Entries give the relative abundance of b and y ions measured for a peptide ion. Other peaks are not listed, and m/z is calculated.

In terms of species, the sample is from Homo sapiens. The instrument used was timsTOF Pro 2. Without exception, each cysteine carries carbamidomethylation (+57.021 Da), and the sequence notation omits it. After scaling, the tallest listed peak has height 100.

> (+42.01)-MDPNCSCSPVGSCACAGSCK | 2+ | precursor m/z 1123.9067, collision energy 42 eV
{307.143, 61%} y2
{394.175, 31%} y3
{451.197, 42%} y4
{500.181, 44%} b4
{522.234, 42%} y5
{660.212, 100%} b5
{682.265, 43%} y6
{747.244, 43%} b6
{753.302, 31%} y7
{907.274, 25%} b7
{913.332, 35%} y8
{994.306, 9%} b8
{1000.365, 30%} y9
{1057.386, 36%} y10
{1190.427, 36%} b10
{1253.507, 42%} y12
{1334.481, 38%} b12
{1340.539, 36%} y13
{1500.570, 22%} y14

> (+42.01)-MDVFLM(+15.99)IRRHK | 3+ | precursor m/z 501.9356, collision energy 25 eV
{289.085, 48%} b2
{388.154, 18%} b3
{485.292, 85%} y7(2+)
{558.827, 87%} y8(2+)
{608.361, 75%} y9(2+)
{665.874, 100%} y10(2+)

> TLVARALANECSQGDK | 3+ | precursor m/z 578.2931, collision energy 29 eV
{215.139, 9%} b2
{306.695, 33%} b6(2+)
{319.161, 19%} y3
{412.166, 22%} y7(2+)
{534.252, 19%} y5
{541.346, 13%} b5
{612.383, 20%} b6
{643.830, 28%} b12(2+)
{694.282, 38%} y6
{710.336, 58%} y13(2+)
{725.467, 20%} b7
{736.370, 22%} b14(2+)
{759.870, 100%} y14(2+)
{796.504, 21%} b8
{816.412, 25%} y15(2+)
{823.325, 26%} y7
{910.547, 14%} b9
{937.368, 5%} y8
{1008.405, 19%} y9
{1039.589, 13%} b10
{1121.489, 11%} y10
{1348.627, 18%} y12

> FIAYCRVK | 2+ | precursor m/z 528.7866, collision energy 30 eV
{261.160, 43%} b2
{332.197, 27%} b3
{562.313, 50%} y4
{725.376, 100%} y5
{796.413, 83%} y6
{811.392, 15%} b6
{909.497, 42%} y7

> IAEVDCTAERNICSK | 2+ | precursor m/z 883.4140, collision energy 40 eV
{234.145, 100%} y2
{394.175, 50%} y3
{507.260, 23%} y4
{528.266, 51%} b5
{621.302, 40%} y5
{688.297, 39%} b6
{777.404, 38%} y6
{789.345, 66%} b7
{860.382, 74%} b8
{989.424, 59%} b9
{1078.531, 55%} y9
{1238.562, 27%} y10
{1353.589, 21%} y11
{1372.653, 68%} b12
{1452.657, 13%} y12
{1532.683, 44%} b13